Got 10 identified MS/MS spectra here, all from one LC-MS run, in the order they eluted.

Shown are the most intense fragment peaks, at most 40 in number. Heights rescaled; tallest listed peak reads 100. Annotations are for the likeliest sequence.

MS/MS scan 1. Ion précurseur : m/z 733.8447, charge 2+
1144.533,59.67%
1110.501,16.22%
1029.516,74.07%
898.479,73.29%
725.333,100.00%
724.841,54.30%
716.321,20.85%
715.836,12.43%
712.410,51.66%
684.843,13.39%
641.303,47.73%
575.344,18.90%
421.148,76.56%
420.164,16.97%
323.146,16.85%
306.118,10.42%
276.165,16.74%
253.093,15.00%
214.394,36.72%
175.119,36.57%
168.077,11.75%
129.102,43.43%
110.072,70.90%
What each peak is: 175.12 y1 +R, 276.17 y2 +T, 575.34 y5 +SVI, 712.41 y6 +H, 898.48 y8 +GE, 1029.52 y9 +M, 1144.53 y10 +D, 641.30 y11²⁺ +H, 323.15 b3 +QGH, 168.08 b2-H2O, 306.12 b3-NH3, 420.16 b4-H2O, 421.15 b4-NH3, 724.84 prec-H2O²⁺, 725.33 prec-NH3²⁺, 253.09 internal HD, 110.07 H immonium
Top candidate: QGHDMGEHSVITR
ID confidence: very high, 99%
Modified residues: none; Backbone bonds with an ion: 8 of 12

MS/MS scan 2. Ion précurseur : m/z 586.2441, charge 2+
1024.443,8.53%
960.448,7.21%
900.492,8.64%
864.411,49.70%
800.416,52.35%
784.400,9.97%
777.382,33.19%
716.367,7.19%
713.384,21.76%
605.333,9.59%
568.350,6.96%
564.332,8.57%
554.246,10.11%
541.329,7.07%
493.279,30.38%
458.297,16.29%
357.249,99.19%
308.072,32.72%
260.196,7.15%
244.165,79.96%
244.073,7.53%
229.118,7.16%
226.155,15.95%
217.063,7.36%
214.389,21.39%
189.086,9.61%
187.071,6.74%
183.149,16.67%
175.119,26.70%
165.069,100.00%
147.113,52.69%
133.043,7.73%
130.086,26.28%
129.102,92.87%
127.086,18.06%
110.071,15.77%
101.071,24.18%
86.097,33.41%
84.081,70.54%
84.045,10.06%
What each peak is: 147.11 y1 +K, 260.20 y2 +L, 357.25 y3 +P, 458.30 y4 +T, 605.33 y5 +M[Oxidation], 777.38 y7 +GD, 864.41 y8 +S, 1024.44 y9 +C[Carbamidomethyl], 308.07 b2 +M[Oxidation]C[Carbamidomethyl], 129.10 y1-H2O, 130.09 y1-NH3, 713.38 y7-CH4SO, 800.42 y8-CH4SO, 960.45 y9-CH4SO, 244.07 b2-CH4SO, 554.25 prec-CH4SO²⁺, 84.08 K-NH3 immonium, 86.10 L/I immonium, 133.04 C(cam) immonium
Top candidate: M[Oxidation]C[Carbamidomethyl]SGDM[Oxidation]TPLK
ID confidence: very high, 99%
Modified residues: oxidation on M1, carbamidomethylation on C2 and oxidation on M6; Backbone bonds with an ion: 8 of 9

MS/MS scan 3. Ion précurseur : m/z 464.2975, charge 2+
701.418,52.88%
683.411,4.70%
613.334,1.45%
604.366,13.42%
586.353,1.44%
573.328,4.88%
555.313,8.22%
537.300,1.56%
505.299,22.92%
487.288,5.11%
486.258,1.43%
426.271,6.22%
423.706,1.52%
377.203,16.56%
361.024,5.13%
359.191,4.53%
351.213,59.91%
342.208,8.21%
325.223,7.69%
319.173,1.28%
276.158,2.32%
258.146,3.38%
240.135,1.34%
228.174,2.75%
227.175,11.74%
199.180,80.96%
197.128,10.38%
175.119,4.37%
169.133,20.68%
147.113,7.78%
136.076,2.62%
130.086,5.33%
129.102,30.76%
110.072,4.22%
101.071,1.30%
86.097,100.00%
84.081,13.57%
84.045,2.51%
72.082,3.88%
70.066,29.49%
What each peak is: 147.11 y1 +K, 276.16 y2 +E, 377.20 y3 +T, 505.30 y4 +K, 604.37 y5 +V, 701.42 y6 +P, 351.21 y6²⁺, 227.18 b2 +LI, 129.10 y1-H2O, 130.09 y1-NH3, 258.15 y2-H2O, 359.19 y3-H2O, 487.29 y4-H2O, 586.35 y5-H2O, 683.41 y6-H2O, 342.21 y6-H2O²⁺, 199.18 a2, 169.13 internal PV-CO, 197.13 internal PV, 325.22 internal PVK, 426.27 internal PVKT, 555.31 internal PVKTE, 70.07 P immonium, 72.08 V immonium, 84.05 E-H2O immonium, 84.08 K-NH3 immonium, 86.10 L/I immonium
Top candidate: LIPVKTEK
ID confidence: very high, 99%
Modified residues: none; Backbone bonds with an ion: 6 of 7

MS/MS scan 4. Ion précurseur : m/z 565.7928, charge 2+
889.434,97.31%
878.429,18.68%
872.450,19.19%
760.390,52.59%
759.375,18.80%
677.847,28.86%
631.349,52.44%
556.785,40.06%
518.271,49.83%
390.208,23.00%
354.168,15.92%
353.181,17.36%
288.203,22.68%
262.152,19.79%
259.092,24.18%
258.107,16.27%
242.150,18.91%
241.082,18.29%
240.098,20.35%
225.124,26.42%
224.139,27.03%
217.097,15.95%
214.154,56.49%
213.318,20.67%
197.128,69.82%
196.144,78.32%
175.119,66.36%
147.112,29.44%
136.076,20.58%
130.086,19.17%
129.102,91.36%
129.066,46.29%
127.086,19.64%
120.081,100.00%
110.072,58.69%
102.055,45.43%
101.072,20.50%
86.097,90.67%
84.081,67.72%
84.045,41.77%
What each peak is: 175.12 y1 +R, 262.15 y2 +S, 390.21 y3 +Q, 518.27 y4 +Q, 631.35 y5 +L, 760.39 y6 +E, 889.43 y7 +E, 242.15 b2 +QI, 224.14 b2-H2O, 225.12 b2-NH3, 353.18 b3-H2O, 354.17 b3-NH3, 101.07 a1, 214.15 a2, 556.79 prec-H2O²⁺, 241.08 internal EE-H2O, 259.09 internal EE, 84.05 E-H2O immonium, 86.10 L/I immonium, 102.06 E immonium
Top candidate: QIEELQQSR
ID confidence: very high, 99%
Modified residues: none; Backbone bonds with an ion: 7 of 8

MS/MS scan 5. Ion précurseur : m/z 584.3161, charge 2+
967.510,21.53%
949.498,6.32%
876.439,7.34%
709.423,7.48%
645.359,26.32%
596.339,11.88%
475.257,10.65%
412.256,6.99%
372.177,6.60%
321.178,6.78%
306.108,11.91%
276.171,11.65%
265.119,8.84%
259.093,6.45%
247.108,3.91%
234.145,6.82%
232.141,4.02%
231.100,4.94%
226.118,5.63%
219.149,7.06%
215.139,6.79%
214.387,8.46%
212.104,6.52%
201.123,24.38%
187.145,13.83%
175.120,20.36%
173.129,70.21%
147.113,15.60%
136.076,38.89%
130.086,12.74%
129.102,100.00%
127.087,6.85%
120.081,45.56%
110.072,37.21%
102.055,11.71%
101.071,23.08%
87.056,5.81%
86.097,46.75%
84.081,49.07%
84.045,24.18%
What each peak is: 147.11 y1 +K, 234.15 y2 +S, 321.18 y3 +S, 596.34 y5 +FK, 709.42 y6 +I, 967.51 y8 +EE, 201.12 b2 +TV, 129.10 y1-H2O, 130.09 y1-NH3, 949.50 y8-H2O, 475.26 y8-H2O²⁺, 173.13 a2, 372.18 internal EEI, 84.05 E-H2O immonium, 84.08 K-NH3 immonium, 86.10 L/I immonium, 102.06 E immonium, 120.08 F immonium
Top candidate: TVEEIFKSSK
ID confidence: very high, 99%
Modified residues: none; Backbone bonds with an ion: 6 of 9

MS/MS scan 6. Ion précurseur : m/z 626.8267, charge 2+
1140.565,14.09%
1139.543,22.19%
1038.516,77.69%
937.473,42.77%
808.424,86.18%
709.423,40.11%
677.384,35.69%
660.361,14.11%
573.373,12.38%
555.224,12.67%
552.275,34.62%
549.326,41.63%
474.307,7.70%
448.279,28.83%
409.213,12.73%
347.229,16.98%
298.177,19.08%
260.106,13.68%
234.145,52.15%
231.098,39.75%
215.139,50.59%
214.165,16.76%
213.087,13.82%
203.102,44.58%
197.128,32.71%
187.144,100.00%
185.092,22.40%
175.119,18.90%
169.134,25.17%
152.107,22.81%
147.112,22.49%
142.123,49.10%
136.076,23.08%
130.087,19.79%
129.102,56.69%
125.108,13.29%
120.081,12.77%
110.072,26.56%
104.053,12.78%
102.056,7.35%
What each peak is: 147.11 y1 +K, 234.15 y2 +S, 347.23 y3 +I, 448.28 y4 +T, 549.33 y5 +T, 677.38 y6 +Q, 808.42 y7 +M, 937.47 y8 +E, 1038.52 y9 +T, 215.14 b2 +LT, 129.10 y1-H2O, 130.09 y1-NH3, 660.36 y6-NH3, 197.13 b2-H2O, 298.18 b3-H2O, 187.14 a2, 185.09 internal TT-H2O, 203.10 internal TT, 213.09 internal TE-H2O, 231.10 internal TE, 260.11 internal MQ, 102.06 E immonium, 104.05 M immonium
Top candidate: LTTEMQTTISK
ID confidence: very high, 99%
Modified residues: none; Backbone bonds with an ion: 9 of 10

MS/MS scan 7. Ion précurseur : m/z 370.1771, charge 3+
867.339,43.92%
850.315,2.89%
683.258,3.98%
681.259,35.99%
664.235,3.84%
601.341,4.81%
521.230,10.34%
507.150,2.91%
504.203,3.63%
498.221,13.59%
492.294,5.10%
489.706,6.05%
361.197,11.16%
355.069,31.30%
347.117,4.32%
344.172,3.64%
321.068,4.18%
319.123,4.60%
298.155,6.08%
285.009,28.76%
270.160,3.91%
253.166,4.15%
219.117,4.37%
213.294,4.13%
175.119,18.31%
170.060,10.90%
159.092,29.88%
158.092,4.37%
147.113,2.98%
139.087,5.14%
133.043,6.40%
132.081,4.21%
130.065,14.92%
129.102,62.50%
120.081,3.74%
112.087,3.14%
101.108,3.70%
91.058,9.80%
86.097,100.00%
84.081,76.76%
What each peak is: 175.12 y1 +R, 361.20 y2 +W, 521.23 y3 +C[Carbamidomethyl], 681.26 y4 +C[Carbamidomethyl], 867.34 y5 +W, 498.22 y6²⁺ +K, 158.09 y1-NH3, 344.17 y2-NH3, 504.20 y3-NH3, 664.24 y4-NH3, 850.32 y5-NH3, 489.71 y6-NH3²⁺, 319.12 internal WC[Carbamidomethyl]-CO, 321.07 internal C[Carbamidomethyl]C[Carbamidomethyl], 347.12 internal WC[Carbamidomethyl], 507.15 internal WC[Carbamidomethyl]C[Carbamidomethyl], 84.08 K-NH3 immonium, 86.10 L/I immonium, 101.11 K immonium, 112.09 R-NH3 immonium, 133.04 C(cam) immonium, 159.09 W immonium
Top candidate: IKWC[Carbamidomethyl]C[Carbamidomethyl]WR
ID confidence: very high, 99%
Modified residues: carbamidomethylation on C4 and carbamidomethylation on C5; Backbone bonds with an ion: 6 of 6

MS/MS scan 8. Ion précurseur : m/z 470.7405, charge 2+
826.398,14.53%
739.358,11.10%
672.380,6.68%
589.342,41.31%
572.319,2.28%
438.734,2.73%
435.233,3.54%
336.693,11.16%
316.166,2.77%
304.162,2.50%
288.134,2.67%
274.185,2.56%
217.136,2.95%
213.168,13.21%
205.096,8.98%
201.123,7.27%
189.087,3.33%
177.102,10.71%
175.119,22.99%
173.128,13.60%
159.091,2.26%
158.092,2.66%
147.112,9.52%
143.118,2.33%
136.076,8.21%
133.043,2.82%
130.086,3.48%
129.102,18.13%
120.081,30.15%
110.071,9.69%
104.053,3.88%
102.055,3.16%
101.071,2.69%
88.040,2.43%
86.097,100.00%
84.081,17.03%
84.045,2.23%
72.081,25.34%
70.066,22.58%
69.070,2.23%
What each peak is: 175.12 y1 +R, 274.19 y2 +V, 589.34 y5 +PAF, 205.10 b2 +GF, 158.09 y1-NH3, 572.32 y5-NH3, 672.38 y6-CH4SO, 288.13 b3-CH4SO, 177.10 a2, 316.17 internal PAF, 70.07 P immonium, 72.08 V immonium, 104.05 M immonium, 120.08 F immonium
Top candidate: GFM[Oxidation]PAFVR
ID confidence: high, 95%
Modified residues: oxidation on M3; Backbone bonds with an ion: 4 of 7

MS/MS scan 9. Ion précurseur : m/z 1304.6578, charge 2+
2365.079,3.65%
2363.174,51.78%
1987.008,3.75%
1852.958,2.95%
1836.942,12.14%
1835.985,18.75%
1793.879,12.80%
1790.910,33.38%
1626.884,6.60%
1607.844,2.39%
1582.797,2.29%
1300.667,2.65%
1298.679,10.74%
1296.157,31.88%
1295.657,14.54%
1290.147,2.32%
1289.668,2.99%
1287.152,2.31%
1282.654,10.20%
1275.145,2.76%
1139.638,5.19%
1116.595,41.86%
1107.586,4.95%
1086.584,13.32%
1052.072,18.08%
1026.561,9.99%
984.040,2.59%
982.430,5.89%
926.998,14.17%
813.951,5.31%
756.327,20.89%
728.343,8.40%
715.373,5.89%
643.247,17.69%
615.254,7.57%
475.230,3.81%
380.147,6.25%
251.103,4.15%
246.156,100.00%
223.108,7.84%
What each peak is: 246.16 y2 +AR, 715.37 y7, 1026.56 y10 +PIT, 1139.64 y11 +I, 1626.88 y15, 813.95 y15²⁺, 1852.96 y17 +PE, 927.00 y17²⁺, 1052.07 y19²⁺ +HI, 1116.60 y20²⁺ +E, 643.25 b5, 756.33 b6 +I, 982.43 b8 +PE, 2363.17 b21, 1835.99 y17-NH3, 1107.59 y20-H2O²⁺, 615.25 a5, 1295.66 prec-H2O²⁺, 1296.16 prec-NH3²⁺
Top candidate: FNDEHIPESPFRIPITPSIGDAR
ID confidence: high, 90%
Modified residues: none; Backbone bonds with an ion: 9 of 22

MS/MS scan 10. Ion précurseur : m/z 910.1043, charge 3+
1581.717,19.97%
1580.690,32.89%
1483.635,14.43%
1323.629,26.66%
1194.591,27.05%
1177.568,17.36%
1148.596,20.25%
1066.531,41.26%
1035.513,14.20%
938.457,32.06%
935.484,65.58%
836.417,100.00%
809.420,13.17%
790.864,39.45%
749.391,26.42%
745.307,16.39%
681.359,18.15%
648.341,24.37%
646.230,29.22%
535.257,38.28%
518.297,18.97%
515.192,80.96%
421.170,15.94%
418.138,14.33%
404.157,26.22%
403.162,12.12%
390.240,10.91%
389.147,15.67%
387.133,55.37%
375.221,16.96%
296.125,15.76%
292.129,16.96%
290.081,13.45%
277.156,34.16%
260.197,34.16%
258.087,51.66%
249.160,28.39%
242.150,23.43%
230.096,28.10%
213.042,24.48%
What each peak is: 260.20 y2 +LK, 375.22 y3 +D, 535.26 y4 +C[Carbamidomethyl], 648.34 y5 +L, 749.39 y6 +T, 836.42 y7 +S, 935.48 y8 +V, 1066.53 y9 +M, 1194.59 y10 +Q, 1323.63 y11 +E, 1483.64 y12 +C[Carbamidomethyl], 1580.69 y13 +P, 790.86 y13²⁺, 277.16 b2 +YL, 390.24 b3 +L, 518.30 b4 +Q, 681.36 b5 +Y, 809.42 b6 +Q, 938.46 b7 +E, 1035.51 b8 +P, 1148.60 b9 +I, 1177.57 y10-NH3, 249.16 a2, 242.15 internal LQ, 290.08 internal C[Carbamidomethyl]E, 292.13 internal QY, 387.13 internal PC[Carbamidomethyl]E, 389.15 internal EQM, 403.16 internal YQE-H2O, 418.14 internal C[Carbamidomethyl]EQ, 421.17 internal YQE, 515.19 internal PC[Carbamidomethyl]EQ, 646.23 internal PC[Carbamidomethyl]EQM
Top candidate: YLLQYQEPIPC[Carbamidomethyl]EQMVSTLC[Carbamidomethyl]DLK
ID confidence: very high, 99%
Modified residues: carbamidomethylation on C11 and carbamidomethylation on C19; Backbone bonds with an ion: 19 of 21

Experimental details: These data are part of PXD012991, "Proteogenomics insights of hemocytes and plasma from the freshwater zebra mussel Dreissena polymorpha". Organism(s): Dreissena polymorpha. The digestion used trypsin. The mass spectrometer was Q Exactive.